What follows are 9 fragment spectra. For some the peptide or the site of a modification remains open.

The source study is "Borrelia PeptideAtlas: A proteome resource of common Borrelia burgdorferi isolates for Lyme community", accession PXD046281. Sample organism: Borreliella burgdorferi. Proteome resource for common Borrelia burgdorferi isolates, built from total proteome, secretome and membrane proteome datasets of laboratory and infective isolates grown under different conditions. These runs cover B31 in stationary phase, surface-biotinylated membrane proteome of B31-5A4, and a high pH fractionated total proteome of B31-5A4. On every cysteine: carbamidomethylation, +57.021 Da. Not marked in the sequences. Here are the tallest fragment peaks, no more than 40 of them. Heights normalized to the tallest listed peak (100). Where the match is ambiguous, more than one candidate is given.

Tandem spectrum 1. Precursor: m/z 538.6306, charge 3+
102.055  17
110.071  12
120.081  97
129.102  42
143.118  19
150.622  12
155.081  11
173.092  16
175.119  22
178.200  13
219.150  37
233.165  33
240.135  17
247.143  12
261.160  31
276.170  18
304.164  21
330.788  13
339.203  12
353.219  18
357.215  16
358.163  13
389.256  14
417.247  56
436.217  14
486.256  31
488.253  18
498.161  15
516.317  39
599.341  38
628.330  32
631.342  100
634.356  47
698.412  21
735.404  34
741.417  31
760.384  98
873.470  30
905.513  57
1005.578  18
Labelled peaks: 175.119 (y1), 304.164 (y2), 417.247 (y3), 516.317 (y4), 631.342 (y5), 760.384 (y6), 873.470 (y7), 357.215 (a3), 358.163 (int(DIE)), 486.256 (int(KDIE)), 102.055 (imm. E)
Matches: {"(+42.01)-VKDIEILEDVIER as its M+1 isotope": 0.99}
Mods: acetylation on the N-terminus
Measured neutral mass: 1612.870 Da (M+1 peak)
Order not fixed by the main ion series: V1-I6

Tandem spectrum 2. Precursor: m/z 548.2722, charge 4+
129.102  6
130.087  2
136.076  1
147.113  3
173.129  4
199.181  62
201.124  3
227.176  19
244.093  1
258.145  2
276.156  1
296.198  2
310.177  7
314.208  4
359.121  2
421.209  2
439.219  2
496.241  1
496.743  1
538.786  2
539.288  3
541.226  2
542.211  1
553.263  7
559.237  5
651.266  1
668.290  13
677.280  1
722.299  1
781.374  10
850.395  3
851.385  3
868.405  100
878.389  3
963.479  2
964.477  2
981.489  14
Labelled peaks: no ion series assigned
Matches: no peptide assigned
Measured neutral mass: 2189.060 Da

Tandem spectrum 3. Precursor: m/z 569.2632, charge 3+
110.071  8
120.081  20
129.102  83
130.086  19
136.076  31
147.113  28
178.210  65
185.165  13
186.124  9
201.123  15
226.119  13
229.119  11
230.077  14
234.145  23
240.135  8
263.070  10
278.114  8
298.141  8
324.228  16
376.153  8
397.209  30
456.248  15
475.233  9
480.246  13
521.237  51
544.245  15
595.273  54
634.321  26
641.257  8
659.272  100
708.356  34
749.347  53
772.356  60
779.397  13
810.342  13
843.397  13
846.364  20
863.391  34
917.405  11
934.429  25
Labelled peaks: 147.113 (y1), 234.145 (y2), 397.209 (y3), 544.245 (y4), 659.272 (y5), 772.356 (y6), 843.397 (y7), 521.237 (b4), 634.321 (b5), 749.347 (b6), 863.391 (b7), 934.429 (b8), 129.102 (y1-H2O), 130.086 (y1-NH3), 480.246 (y4-CH4SO), 595.273 (y5-CH4SO), 641.257 (y5-H2O), 708.356 (y6-CH4SO), 779.397 (y7-CH4SO), 226.119 (b2-NH3), 846.364 (b7-NH3), 917.405 (b8-NH3), 201.123 (int(DL-CO)), 229.119 (int(DL)), 230.077 (int(DN)), 263.070 (int(DM(+15.99))), 278.114 (int(NY)), 376.153 (int(LDM(+15.99))), 136.076 (imm. Y)
Matches: {"KNYDLDNALDM(+15.99)YSK": 0.99}
Mods: oxidation on M11
Measured neutral mass: 1704.768 Da
Order not fixed by the main ion series: K1-D4

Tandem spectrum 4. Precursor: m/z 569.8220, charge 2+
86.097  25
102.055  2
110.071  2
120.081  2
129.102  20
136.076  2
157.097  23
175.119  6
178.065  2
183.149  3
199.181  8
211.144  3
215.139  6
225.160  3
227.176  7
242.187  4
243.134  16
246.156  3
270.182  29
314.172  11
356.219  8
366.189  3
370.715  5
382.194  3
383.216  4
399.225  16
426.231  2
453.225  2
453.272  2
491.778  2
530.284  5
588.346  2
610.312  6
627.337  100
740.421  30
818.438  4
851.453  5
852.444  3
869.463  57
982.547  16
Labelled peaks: 175.119 (y1), 246.156 (y2), 383.216 (y3), 530.284 (y4), 627.337 (y5), 314.172 (y5(2+)), 740.421 (y6), 370.715 (y6(2+)), 869.463 (y7), 982.547 (y8), 491.778 (y8(2+)), 366.189 (y3-NH3), 610.312 (y5-NH3), 851.453 (y7-H2O), 852.444 (y7-NH3), 426.231 (y7-H2O(2+)), 183.149 (int(LP-CO)), 211.144 (int(LP)), 215.139 (int(IE-CO)), 243.134 (int(IE)), 356.219 (int(IEL)), 382.194 (int(PFH)), 453.225 (int(PFHA)), 453.272 (int(IELP)), 86.097 (imm. L/I), 102.055 (imm. E), 110.071 (imm. H), 120.081 (imm. F)
Matches: {"(+42.01)-LIELPFHAR as its M+1 isotope": 0.90}
Mods: acetylation on the N-terminus
Measured neutral mass: 1137.629 Da (M+1 peak)
Order not fixed by the main ion series: none

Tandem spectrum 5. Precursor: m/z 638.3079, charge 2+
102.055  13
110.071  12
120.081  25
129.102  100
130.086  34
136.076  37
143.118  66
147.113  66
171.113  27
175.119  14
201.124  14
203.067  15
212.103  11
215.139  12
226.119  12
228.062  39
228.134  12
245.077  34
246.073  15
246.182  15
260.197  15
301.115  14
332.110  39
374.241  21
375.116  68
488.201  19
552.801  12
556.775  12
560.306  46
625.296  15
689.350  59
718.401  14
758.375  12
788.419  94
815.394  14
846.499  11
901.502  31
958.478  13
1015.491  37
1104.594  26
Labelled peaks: 147.113 (y1), 260.197 (y2), 374.241 (y3), 560.306 (y5), 689.350 (y6), 788.419 (y7), 901.502 (y8), 245.077 (b2), 129.102 (y1-H2O), 130.086 (y1-NH3), 102.055 (a1), 301.115 (int(GEN))
Matches: {"(+42.01)-SDEIVEGENLK as its M+1 isotope": 0.99}
Mods: acetylation on the N-terminus
Measured neutral mass: 1274.601 Da (M+1 peak)
Order not fixed by the main ion series: S1-D2, G7-E8

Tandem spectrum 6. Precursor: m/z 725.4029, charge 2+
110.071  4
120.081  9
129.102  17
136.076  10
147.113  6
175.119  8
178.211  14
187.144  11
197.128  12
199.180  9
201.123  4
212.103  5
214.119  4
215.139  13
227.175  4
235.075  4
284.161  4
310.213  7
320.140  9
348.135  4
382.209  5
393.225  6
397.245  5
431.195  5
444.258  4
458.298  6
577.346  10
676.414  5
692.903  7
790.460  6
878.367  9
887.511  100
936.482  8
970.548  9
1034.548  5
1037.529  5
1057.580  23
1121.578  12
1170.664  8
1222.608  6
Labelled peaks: 175.119 (y1), 393.225 (y3), 577.346 (y5), 676.414 (y6), 790.460 (y7), 887.511 (y8), 444.258 (y8(2+)), 1034.548 (y9), 1121.578 (y10), 215.139 (b2), 970.548 (y9-CH4SO), 1057.580 (y10-CH4SO), 1170.664 (y11-CH4SO), 197.128 (b2-H2O), 310.213 (b3-H2O), 397.245 (b4-H2O), 187.144 (a2), 692.903 (parent-CH4SO(2+)), 201.123 (int(LS)), 212.103 (int(PN)), 214.119 (int(NV)), 235.075 (int(SM(+15.99))), 382.209 (int(PNVA)), 120.081 (imm. F)
Matches: {"ITLSM(+15.99)PNVAIFAR as its M+1 isotope": 0.99}
Mods: oxidation on M5
Measured neutral mass: 1448.791 Da (M+1 peak)
Order not fixed by the main ion series: I1-T2, A9-I10, F11-A12

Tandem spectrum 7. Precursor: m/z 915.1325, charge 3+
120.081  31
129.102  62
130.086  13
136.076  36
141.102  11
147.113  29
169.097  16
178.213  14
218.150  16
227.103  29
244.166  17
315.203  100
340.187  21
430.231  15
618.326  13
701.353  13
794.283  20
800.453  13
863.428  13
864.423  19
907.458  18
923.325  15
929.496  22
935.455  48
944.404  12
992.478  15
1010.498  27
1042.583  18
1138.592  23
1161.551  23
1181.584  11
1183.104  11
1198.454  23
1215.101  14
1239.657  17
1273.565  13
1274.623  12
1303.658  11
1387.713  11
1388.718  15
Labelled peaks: 147.113 (y1), 218.150 (y2), 315.203 (y3), 430.231 (y4), 800.453 (y8), 929.496 (y9), 1042.583 (y10), 1303.658 (y12), 618.326 (b6), 863.428 (b9), 1010.498 (b10), 1138.592 (b11), 907.458 (b16(2+)), 129.102 (y1-H2O), 130.086 (y1-NH3), 1239.657 (y12-CH4SO), 169.097 (b2-NH3), 141.102 (b3-H2O(2+)), 992.478 (b10-H2O), 120.081 (imm. F), 864.423 (b9 iso1)
Matches: {"KGLGFDASSFKW(+15.99)VNM(+15.99)IESGIIDPAK as its M+1 isotope": 0.99}
Mods: oxidation on W12 and oxidation on M15
Measured neutral mass: 2742.376 Da (M+1 peak)
Order not fixed by the main ion series: K1-D6, A7-S9, W12-V13, N14-M15, S18-I21

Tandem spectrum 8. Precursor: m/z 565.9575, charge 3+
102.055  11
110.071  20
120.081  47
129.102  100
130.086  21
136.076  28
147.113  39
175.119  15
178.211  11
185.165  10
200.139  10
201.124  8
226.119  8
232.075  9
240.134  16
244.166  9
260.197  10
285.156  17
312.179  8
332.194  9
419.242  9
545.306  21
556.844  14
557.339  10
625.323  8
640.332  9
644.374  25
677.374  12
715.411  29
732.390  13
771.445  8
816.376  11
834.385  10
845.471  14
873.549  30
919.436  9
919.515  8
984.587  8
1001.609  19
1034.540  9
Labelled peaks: no ion series assigned
Matches: not identified
Measured neutral mass: 1694.851 Da

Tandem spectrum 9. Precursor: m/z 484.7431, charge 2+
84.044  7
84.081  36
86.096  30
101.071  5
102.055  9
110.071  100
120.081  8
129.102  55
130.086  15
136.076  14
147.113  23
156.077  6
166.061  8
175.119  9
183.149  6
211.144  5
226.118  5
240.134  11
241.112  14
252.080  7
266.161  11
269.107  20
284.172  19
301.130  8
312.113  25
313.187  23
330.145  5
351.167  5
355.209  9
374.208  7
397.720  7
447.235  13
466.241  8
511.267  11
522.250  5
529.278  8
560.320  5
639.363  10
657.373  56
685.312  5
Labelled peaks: 147.113 (y1), 284.172 (y2), 447.235 (y3), 560.320 (y4), 657.373 (y5), 397.720 (y6(2+)), 129.102 (y1-H2O), 130.086 (y1-NH3), 266.161 (y2-H2O), 183.149 (int(PI-CO)), 211.144 (int(PI)), 301.130 (int(YH)), 374.208 (int(PIY)), 511.267 (int(HPIY)), 84.081 (imm. K-NH3), 86.096 (imm. L/I), 110.071 (imm. H), 136.076 (imm. Y)
Matches: {"(+42.01)-MHPIYHK as its M+1 isotope": 0.90}
Mods: acetylation on the N-terminus
Measured neutral mass: 967.472 Da (M+1 peak)
Order not fixed by the main ion series: none